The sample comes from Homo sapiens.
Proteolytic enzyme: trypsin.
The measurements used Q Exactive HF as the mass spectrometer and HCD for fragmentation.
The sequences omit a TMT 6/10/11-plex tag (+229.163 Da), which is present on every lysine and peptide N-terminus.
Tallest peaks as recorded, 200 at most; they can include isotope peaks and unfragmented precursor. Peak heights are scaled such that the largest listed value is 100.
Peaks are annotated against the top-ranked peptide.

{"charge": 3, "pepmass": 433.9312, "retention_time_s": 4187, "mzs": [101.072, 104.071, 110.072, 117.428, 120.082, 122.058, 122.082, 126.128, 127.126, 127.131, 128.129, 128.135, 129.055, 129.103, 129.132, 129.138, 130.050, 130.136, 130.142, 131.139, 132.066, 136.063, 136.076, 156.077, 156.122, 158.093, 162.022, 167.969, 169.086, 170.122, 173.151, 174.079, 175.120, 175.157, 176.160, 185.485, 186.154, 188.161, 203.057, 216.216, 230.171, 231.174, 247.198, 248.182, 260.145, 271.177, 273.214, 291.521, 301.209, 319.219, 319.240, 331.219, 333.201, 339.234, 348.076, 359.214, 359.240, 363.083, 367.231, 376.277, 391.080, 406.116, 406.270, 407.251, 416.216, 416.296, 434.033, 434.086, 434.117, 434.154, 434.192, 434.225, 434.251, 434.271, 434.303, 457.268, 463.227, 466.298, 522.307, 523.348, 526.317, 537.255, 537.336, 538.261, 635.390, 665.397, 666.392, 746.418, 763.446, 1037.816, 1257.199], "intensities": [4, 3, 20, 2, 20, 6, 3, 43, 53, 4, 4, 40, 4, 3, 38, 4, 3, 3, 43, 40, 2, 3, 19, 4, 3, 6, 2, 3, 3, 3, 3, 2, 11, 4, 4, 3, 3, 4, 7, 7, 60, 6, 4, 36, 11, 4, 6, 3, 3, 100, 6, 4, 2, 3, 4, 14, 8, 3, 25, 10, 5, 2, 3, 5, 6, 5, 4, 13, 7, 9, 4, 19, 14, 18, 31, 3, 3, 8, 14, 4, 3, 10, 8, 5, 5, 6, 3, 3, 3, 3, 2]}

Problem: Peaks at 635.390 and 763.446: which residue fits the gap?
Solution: A gap of 128.056 fits glutamine (Q), residue mass 128.059.

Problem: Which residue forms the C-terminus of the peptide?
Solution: R = arginine.

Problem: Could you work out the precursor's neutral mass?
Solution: 1298.772 Da, which is the difference m/z − 1.00728 multiplied by 3.

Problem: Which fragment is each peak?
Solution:
y1: 175.12
y3: 359.24
y4: 522.31
y5: 635.39
y6: 763.45
b1: 367.23
b2: 466.30
b3: 537.34
b4: 665.40
b4++: 333.20
y1-NH3: 158.09
y2-NH3: 271.18
y6-NH3: 746.42
a1: 339.23
imm(Q): 101.07
imm(H): 110.07
imm(Y): 136.08
intact tag: 230.17
tag reporter: 126.13
tag reporter: 127.13
tag reporter: 127.13
tag reporter: 128.13
tag reporter: 128.14
tag reporter: 129.13
tag reporter: 129.14
tag reporter: 130.14
tag reporter: 130.14
tag reporter: 131.14
intact tag isotope: 231.17

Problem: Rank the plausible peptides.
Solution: HVAQIYAIR (confidence 99%)

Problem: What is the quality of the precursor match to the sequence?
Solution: Using the theoretical m/z of 433.9293, one obtains an error of +4.3 ppm.

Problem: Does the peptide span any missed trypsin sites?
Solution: It has none.

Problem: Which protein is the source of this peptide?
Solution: Small ribosomal subunit protein uS9 (RPS16, P62249), residues 77 to 85.

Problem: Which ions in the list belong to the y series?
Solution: y1, y3, y4, y5 and y6.